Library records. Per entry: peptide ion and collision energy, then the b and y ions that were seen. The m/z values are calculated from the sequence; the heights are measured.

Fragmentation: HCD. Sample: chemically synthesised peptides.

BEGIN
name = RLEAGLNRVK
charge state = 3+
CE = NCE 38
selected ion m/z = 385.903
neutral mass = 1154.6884
m/e, Height, Annotation
147.113, 11.0, y1
246.181, 7.0, y2
258.666, 2.0, y4++
270.192, 52.0, b2
315.208, 4.0, y5++
399.235, 100.0, b3
402.282, 12.0, y3
455.764, 8.0, b8++
470.272, 37.0, b4
500.301, 18.0, y9++
516.325, 77.0, y4
527.294, 100.0, b5
629.409, 17.0, y5
640.378, 7.0, b6
686.431, 25.0, y6
754.421, 7.0, b7
757.468, 7.0, y7
END

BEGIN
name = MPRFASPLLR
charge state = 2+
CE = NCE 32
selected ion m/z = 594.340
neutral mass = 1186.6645
m/e, Height, Annotation
175.119, 100.0, y1
229.101, 3.0, b2
288.203, 3.0, y2
385.202, 19.0, b3
394.200, 18.0, b7++
450.742, 6.0, b8++
480.293, 30.0, y8++
498.340, 10.0, y4
507.284, 4.0, b9++
528.819, 19.0, y9++
532.270, 3.0, b4
603.307, 4.0, b5
656.409, 18.0, y6
690.339, 18.0, b6
803.477, 46.0, y7
900.476, 44.0, b8
959.578, 2.0, y8
1013.560, 43.0, b9
END

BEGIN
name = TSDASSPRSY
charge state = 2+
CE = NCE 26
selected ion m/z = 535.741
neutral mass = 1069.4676
m/e, Height, Annotation
189.087, 100.0, b2
304.114, 71.4, b3
375.151, 22.9, b4
462.183, 8.6, b5
522.267, 65.7, y4
609.299, 51.4, y5
696.331, 85.7, y6
767.368, 45.7, y7
882.395, 65.7, y8
END

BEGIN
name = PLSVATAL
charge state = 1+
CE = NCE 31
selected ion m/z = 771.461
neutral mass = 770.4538
m/e, Height, Annotation
211.144, 48.0, b2
298.176, 100.0, b3
304.187, 15.0, y3
397.245, 58.0, b4
468.282, 56.0, b5
569.329, 22.0, b6
END

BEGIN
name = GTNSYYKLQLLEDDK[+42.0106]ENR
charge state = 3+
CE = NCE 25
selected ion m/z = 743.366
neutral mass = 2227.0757
m/e, Height, Annotation
159.076, 12.0, b2
175.119, 5.0, y1
273.119, 4.0, b3
289.162, 10.0, y2
352.172, 1.0, y5++
360.151, 10.0, b4
409.686, 2.0, y6++
418.204, 12.0, y3
464.232, 2.0, b8++
474.207, 8.0, y7++
523.215, 6.0, b5
528.261, 8.0, b9++
530.749, 18.0, y8++
584.803, 19.0, b10++
587.291, 4.0, y9++
588.310, 15.0, y4
641.346, 8.0, b11++
686.278, 4.0, b6
703.337, 20.0, y5
705.867, 2.0, b12++
771.910, 12.0, y12++
814.373, 2.0, b7
818.364, 65.0, y6
853.441, 57.0, y13++
927.457, 11.0, b8
934.973, 40.0, y14++
947.406, 100.0, y7
978.489, 32.0, y15++
1027.489, 9.0, b17++
1035.510, 27.0, y16++
1055.516, 22.0, b9
1060.491, 46.0, y8
1168.600, 25.0, b10
1173.575, 18.0, y9
1281.684, 5.0, b11
1301.633, 5.0, y10
1414.717, 2.0, y11
END

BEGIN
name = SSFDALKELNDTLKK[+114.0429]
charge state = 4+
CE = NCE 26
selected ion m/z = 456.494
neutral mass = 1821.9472
m/e, Height, Annotation
175.071, 100.0, b2
251.671, 1.0, y3++
261.156, 21.0, y1
302.195, 5.0, y4++
322.140, 2.0, b3
359.708, 4.0, y5++
389.251, 17.0, y2
416.730, 3.0, y6++
437.167, 8.0, b4
439.258, 3.0, y10+++
439.716, 2.0, b8++
462.937, 3.0, y11+++
473.272, 2.0, y7++
496.258, 2.0, b9++
501.279, 9.0, y12+++
502.335, 23.0, y3
508.204, 7.0, b5
537.793, 1.0, y8++
550.302, 40.0, y13+++
553.280, 2.0, b10++
579.312, 10.0, y14+++
601.841, 22.0, y9++
603.382, 16.0, y4
610.793, 3.0, b11++
621.288, 3.0, b6
658.383, 24.0, y10++
693.901, 57.0, y11++
718.409, 20.0, y5
751.415, 83.0, y12++
832.452, 10.0, y6
878.425, 6.0, b8
945.536, 3.0, y7
991.509, 2.0, b9
1074.579, 4.0, y8
1202.674, 1.0, y9
END

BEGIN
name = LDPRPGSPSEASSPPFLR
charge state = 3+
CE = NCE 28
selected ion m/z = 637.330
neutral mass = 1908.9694
m/e, Height, Annotation
175.119, 7.4, y1
229.118, 23.2, b2
315.192, 46.3, y5++
358.708, 4.2, y6++
410.719, 2.1, b8++
454.235, 2.1, b9++
482.272, 4.2, b4
518.757, 18.9, b10++
532.324, 22.1, y4
554.275, 21.1, b11++
594.306, 2.1, y11++
597.791, 6.3, b12++
629.377, 100.0, y5
641.307, 4.2, b13++
714.859, 1.1, y14++
716.409, 38.9, y6
723.378, 18.9, b7
803.441, 50.5, y7
841.436, 56.8, y16++
874.478, 24.2, y8
907.463, 5.3, b9
1003.521, 6.3, y9
1036.506, 8.4, b10
1090.553, 4.2, y10
1107.543, 4.2, b11
1281.607, 2.1, b13
END

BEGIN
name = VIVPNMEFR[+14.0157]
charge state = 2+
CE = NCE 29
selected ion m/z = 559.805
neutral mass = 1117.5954
m/e, Height, Annotation
189.135, 3.0, y1
213.160, 59.0, b2
312.228, 7.0, b3
336.203, 5.0, y2
404.195, 46.0, y6++
453.729, 15.0, y7++
465.246, 1.0, y3
596.286, 5.0, y4
710.329, 10.0, y5
807.382, 100.0, y6
906.450, 27.0, y7
1019.534, 1.0, y8
END

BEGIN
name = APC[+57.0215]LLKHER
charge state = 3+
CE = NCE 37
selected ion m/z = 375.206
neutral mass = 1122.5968
m/e, Height, Annotation
169.097, 7.5, b2
175.119, 79.6, y1
221.114, 34.4, y3++
285.161, 9.7, y4++
304.162, 45.2, y2
329.128, 4.3, b3
341.703, 8.6, y5++
342.199, 3.2, b6++
398.245, 7.5, y6++
441.220, 100.0, y3
478.261, 17.2, y7++
526.787, 2.1, y8++
569.315, 69.9, y4
682.399, 63.4, y5
683.391, 22.6, b6
795.484, 20.4, y6
955.514, 11.8, y7
END

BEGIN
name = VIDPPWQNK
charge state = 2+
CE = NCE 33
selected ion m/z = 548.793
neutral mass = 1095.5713
m/e, Height, Annotation
147.113, 11.0, y1
213.160, 17.0, b2
261.156, 3.0, y2
328.187, 9.0, b3
336.677, 3.0, y5++
385.203, 16.0, y6++
389.214, 3.0, y3
575.294, 5.0, y4
672.346, 25.0, y5
769.399, 100.0, y6
884.426, 10.0, y7
END

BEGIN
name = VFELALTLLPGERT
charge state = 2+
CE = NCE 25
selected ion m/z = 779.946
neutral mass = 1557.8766
m/e, Height, Annotation
247.144, 10.0, b2
276.167, 3.0, y2
376.187, 15.0, b3
462.231, 3.0, y4
489.271, 9.0, b4
559.283, 100.0, y5
560.308, 28.0, b5
656.877, 1.0, y12++
672.367, 48.0, y6
673.392, 21.0, b6
774.440, 10.0, b7
785.452, 27.0, y7
886.499, 42.0, y8
887.524, 24.0, b8
999.583, 27.0, y9
1000.608, 21.0, b9
1070.620, 19.0, y10
1183.704, 6.0, y11
1312.747, 5.0, y12
END